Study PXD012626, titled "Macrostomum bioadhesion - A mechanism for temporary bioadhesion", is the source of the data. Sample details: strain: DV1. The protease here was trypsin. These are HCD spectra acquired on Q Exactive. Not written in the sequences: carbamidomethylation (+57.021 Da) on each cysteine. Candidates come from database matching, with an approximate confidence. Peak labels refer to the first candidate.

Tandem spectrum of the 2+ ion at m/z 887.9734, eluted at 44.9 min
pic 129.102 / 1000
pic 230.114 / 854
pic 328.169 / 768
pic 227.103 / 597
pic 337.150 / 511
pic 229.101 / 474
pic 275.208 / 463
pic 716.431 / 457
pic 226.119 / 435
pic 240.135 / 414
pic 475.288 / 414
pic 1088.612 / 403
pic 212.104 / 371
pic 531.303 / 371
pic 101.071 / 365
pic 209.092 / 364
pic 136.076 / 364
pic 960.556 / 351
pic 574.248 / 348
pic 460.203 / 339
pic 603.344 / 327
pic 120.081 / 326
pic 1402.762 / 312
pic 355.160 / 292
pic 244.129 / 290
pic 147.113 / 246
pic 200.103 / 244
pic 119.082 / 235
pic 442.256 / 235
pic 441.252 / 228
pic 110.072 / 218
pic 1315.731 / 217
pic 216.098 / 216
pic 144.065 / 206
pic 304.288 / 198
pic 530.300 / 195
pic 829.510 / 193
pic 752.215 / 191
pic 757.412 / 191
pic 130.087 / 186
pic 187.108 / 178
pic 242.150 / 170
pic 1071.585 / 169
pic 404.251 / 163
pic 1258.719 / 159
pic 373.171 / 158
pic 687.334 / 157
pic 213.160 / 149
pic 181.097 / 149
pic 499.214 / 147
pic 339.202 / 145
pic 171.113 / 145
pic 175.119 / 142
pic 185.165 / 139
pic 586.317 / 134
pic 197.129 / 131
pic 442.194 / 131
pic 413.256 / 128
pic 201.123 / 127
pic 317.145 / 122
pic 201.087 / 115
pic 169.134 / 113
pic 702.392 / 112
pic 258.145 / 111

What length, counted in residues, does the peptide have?
Residues: 16.

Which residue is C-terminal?
Lysine (K).

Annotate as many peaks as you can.
147.113 y(1) | 275.208 y(2) | 404.251 y(3) | 475.288 y(4) | 603.344 y(5) | 716.431 y(6) | 829.510 y(7) | 960.556 y(8) | 1088.612 y(9) | 1258.719 y(11) | 1315.731 y(12) | 1402.762 y(13) | 144.065 b(1) | 373.171 b(3) | 460.203 b(4) | 574.248 b(6) | 687.334 b(7) | 129.102 y(1)-H2O | 130.087 y(1)-NH3 | 586.317 y(5)-NH3 | 1071.585 y(9)-NH3 | 757.412 y(14)-NH3(2+) | 227.103 b(2)-H2O | 355.160 b(3)-H2O | 442.194 b(4)-H2O | 499.214 b(5)-H2O | 317.145 internal TQS | 101.071 imm(Q)

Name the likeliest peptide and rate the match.
[Acetyl]-TTQSGGIQMLLQAEKK
Certainty: very strong

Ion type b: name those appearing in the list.
b1, b3, b4, b6 and b7.

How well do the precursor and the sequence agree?
Taking 887.9720 as the calculated m/z, the error equals +1.6 ppm.